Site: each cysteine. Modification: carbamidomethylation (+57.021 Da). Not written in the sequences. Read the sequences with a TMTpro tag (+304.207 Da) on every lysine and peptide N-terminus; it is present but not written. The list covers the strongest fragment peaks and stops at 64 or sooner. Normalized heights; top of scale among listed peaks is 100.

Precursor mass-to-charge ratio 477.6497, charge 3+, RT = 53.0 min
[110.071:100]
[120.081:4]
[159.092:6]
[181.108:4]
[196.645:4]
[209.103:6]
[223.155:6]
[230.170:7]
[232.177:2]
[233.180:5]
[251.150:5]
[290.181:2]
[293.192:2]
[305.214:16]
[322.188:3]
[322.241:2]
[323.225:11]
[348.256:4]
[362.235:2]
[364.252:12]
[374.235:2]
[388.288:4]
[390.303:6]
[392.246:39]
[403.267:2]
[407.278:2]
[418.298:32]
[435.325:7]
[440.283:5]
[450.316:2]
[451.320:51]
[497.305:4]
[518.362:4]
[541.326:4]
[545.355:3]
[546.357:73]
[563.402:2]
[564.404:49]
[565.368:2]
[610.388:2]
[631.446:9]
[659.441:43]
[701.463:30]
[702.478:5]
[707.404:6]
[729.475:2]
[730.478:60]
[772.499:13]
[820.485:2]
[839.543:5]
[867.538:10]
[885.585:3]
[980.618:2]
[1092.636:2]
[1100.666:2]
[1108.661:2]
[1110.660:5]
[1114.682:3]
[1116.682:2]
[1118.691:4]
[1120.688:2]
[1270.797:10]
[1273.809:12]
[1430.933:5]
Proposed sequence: LQIAHLK - 0.99
Chemical formula: C54[13C]14H117N13[15N]4O15
Matched intensity: 73%
Cleavages seen: 6 of 6
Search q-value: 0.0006
Source protein: Zinc fingers and homeoboxes protein 2 (Zhx2, Q80VX4)
Species: Rattus norvegicus
Residues the ladder does not order: none
Peaks accounted for: y1 at 451.32, y2 at 564.40, y3 at 701.46, y4 at 772.50, y5 at 885.59, b1 at 418.30, b2 at 546.36, b3 at 659.44, b4 at 730.48, b5 at 867.54, b6 at 980.62, a1 at 390.30, a2 at 518.36, a3 at 631.45, a5 at 839.54, p at 1430.93, int AH-CO at 181.11, int AH at 209.10, int HL-CO at 223.16, int HL at 251.15, int IAH at 322.19, imm H at 110.07, whole tag at 305.21

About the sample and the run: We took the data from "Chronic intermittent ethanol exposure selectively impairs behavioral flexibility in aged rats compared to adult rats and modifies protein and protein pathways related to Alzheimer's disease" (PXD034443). The sample is from Rattus norvegicus. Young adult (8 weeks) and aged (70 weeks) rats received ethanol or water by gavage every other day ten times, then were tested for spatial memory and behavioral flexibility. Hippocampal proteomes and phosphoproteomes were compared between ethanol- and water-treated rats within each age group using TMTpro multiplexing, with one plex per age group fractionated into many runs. Experimental condition: material: hippocampus; time: aged (70 weeks old at start); tmt mix: ethanol gavage and water gavage rats; fraction: 19. Enzyme: trypsin. The peptides were measured on Q Exactive HF.